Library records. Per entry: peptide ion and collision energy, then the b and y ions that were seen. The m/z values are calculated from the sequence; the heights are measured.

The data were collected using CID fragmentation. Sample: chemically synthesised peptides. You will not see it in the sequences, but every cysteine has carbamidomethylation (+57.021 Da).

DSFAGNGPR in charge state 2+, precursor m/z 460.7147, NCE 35
175.12 : 5.0 [y1]
203.07 : 4.0 [b2]
272.17 : 6.0 [y2]
329.19 : 15.0 [y3]
350.13 : 16.0 [b3]
359.69 : 27.0 [y7++]
403.20 : 13.0 [y8++]
421.17 : 29.0 [b4]
443.24 : 24.0 [y4]
478.19 : 2.0 [b5]
500.26 : 62.0 [y5]
571.29 : 100.0 [y6]
592.24 : 3.0 [b6]
718.36 : 14.0 [y7]

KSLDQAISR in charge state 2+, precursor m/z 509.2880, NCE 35
175.12 : 3.9 [y1]
216.13 : 3.9 [b2]
262.15 : 7.8 [y2]
329.22 : 3.9 [b3]
375.24 : 7.8 [y3]
444.25 : 49.0 [b4]
445.24 : 7.8 [y8++]
446.27 : 11.8 [y4]
574.33 : 82.4 [y5]
643.34 : 2.0 [b6]
689.36 : 25.5 [y6]
756.43 : 7.8 [b7]
802.44 : 37.3 [y7]
843.46 : 3.9 [b8]
889.47 : 100.0 [y8]

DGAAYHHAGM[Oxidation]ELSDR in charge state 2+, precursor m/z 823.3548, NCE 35
315.13 : 2.4 [b4]
377.18 : 4.8 [y3]
490.26 : 7.1 [y4]
516.23 : 4.8 [y9++]
584.76 : 16.7 [y10++]
615.25 : 21.4 [b6]
619.30 : 2.4 [y5]
666.29 : 11.9 [y11++]
701.81 : 7.1 [y12++]
736.30 : 2.4 [b14++]
737.33 : 4.8 [y13++]
752.31 : 16.7 [b7]
766.34 : 100.0 [y6]
894.40 : 26.2 [y8]
1031.46 : 38.1 [y9]
1156.45 : 4.8 [b11]
1168.52 : 14.3 [y10]
1269.53 : 2.4 [b12]
1331.58 : 2.4 [y11]
1471.59 : 11.9 [b14]

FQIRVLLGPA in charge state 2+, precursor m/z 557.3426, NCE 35
187.11 : 17.0 [y2]
244.13 : 31.0 [y3]
276.13 : 11.0 [b2]
357.21 : 16.0 [y4]
379.24 : 4.0 [b6++]
389.22 : 5.0 [b3]
464.29 : 5.0 [b8++]
470.30 : 8.0 [y5]
483.81 : 4.0 [y9++]
512.82 : 15.0 [b9++]
545.32 : 6.0 [b4]
569.37 : 2.0 [y6]
644.39 : 7.0 [b5]
725.47 : 11.0 [y7]
757.47 : 38.0 [b6]
838.55 : 22.0 [y8]
870.56 : 100.0 [b7]
927.58 : 35.0 [b8]

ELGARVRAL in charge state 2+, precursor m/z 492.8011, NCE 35
203.14 : 3.0 [y2]
243.13 : 3.0 [b2]
300.16 : 1.0 [b3]
343.23 : 2.0 [y6++]
359.24 : 6.0 [y3]
371.74 : 16.0 [y7++]
391.74 : 16.0 [b7++]
427.25 : 35.0 [b8++]
428.28 : 100.0 [y8++]
458.31 : 12.0 [y4]
527.29 : 2.0 [b5]
742.47 : 1.0 [y7]
853.50 : 2.0 [b8]

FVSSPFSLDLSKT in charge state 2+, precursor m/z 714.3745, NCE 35
247.14 : 17.0 [b2]
248.16 : 5.0 [y2]
334.18 : 6.0 [b3]
335.19 : 7.0 [y3]
421.21 : 4.0 [b4]
448.28 : 7.0 [y4]
504.27 : 16.0 [y9++]
518.26 : 1.0 [b5]
547.79 : 4.0 [y10++]
563.30 : 19.0 [y5]
591.31 : 7.0 [y11++]
640.84 : 6.0 [y12++]
654.85 : 17.0 [b12++]
665.33 : 5.0 [b6]
676.39 : 6.0 [y6]
752.36 : 3.0 [b7]
763.42 : 10.0 [y7]
865.45 : 9.0 [b8]
910.49 : 4.0 [y8]
980.47 : 8.0 [b9]
1007.54 : 64.0 [y9]
1093.56 : 11.0 [b10]
1094.57 : 26.0 [y10]
1180.59 : 16.0 [b11]
1181.60 : 100.0 [y11]
1308.68 : 1.0 [b12]

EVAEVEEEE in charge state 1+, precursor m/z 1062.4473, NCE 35
300.16 : 2.0 [b3]
429.20 : 5.0 [b4]
528.27 : 12.0 [b5]
535.19 : 5.0 [y4]
634.26 : 12.0 [y5]
657.31 : 24.0 [b6]
763.30 : 10.0 [y6]
786.35 : 53.0 [b7]
834.34 : 17.0 [y7]
915.39 : 100.0 [b8]

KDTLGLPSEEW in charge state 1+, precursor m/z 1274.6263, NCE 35
458.26 : 2.0 [b4]
515.28 : 3.0 [b5]
628.37 : 89.0 [b6]
647.27 : 88.0 [y5]
725.42 : 6.0 [b7]
760.35 : 15.0 [y6]
812.45 : 8.0 [b8]
817.37 : 10.0 [y7]
930.46 : 7.0 [y8]
941.49 : 46.0 [b9]
1031.50 : 12.0 [y9]
1070.54 : 100.0 [b10]
1146.53 : 4.0 [y10]

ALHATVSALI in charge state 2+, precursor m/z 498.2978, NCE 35
185.13 : 2.0 [b2]
245.19 : 13.0 [y2]
316.22 : 2.0 [y3]
376.21 : 8.0 [b8++]
403.26 : 10.0 [y4]
432.75 : 100.0 [b9++]
593.34 : 21.0 [b6]
680.37 : 6.0 [b7]
751.41 : 36.0 [b8]
864.49 : 83.0 [b9]

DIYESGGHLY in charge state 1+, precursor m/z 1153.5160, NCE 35
432.22 : 5.0 [y3]
489.25 : 2.0 [y4]
546.27 : 4.0 [y5]
633.30 : 12.0 [y6]
722.30 : 5.0 [b7]
762.34 : 5.0 [y7]
859.36 : 80.0 [b8]
925.41 : 12.0 [y8]
972.44 : 100.0 [b9]
1038.49 : 13.0 [y9]

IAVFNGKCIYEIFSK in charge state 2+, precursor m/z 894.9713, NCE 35
284.20 : 7.0 [b3]
381.21 : 36.0 [y3]
431.27 : 4.0 [b4]
450.25 : 1.0 [y7++]
494.30 : 30.0 [y4]
545.31 : 9.0 [b5]
583.80 : 7.0 [b10++]
594.31 : 2.0 [y9++]
602.33 : 4.0 [b6]
622.82 : 4.0 [y10++]
623.34 : 24.0 [y5]
648.33 : 20.0 [b11++]
679.84 : 18.0 [y11++]
704.87 : 5.0 [b12++]
730.42 : 12.0 [b7]
753.38 : 83.0 [y12++]
778.40 : 2.0 [b13++]
786.40 : 44.0 [y6]
802.91 : 100.0 [y13++]
821.92 : 5.0 [b14++]
838.43 : 34.0 [y14++]
899.49 : 6.0 [y7]
1003.54 : 19.0 [b9]
1059.52 : 75.0 [y8]
1166.60 : 17.0 [b10]
1187.61 : 19.0 [y9]
1244.63 : 63.0 [y10]
1295.65 : 38.0 [b11]
1358.68 : 45.0 [y11]
1408.73 : 37.0 [b12]
1505.75 : 22.0 [y12]
1555.80 : 26.0 [b13]
1604.81 : 5.0 [y13]
1642.83 : 6.0 [b14]

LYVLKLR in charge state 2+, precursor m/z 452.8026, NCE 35
175.12 : 3.0 [y1]
277.15 : 43.0 [b2]
288.20 : 10.0 [y2]
314.73 : 32.0 [y5++]
376.22 : 19.0 [b3]
396.26 : 36.0 [y6++]
416.30 : 28.0 [y3]
489.31 : 3.0 [b4]
529.38 : 54.0 [y4]
628.45 : 100.0 [y5]
730.49 : 3.0 [b6]
791.51 : 6.0 [y6]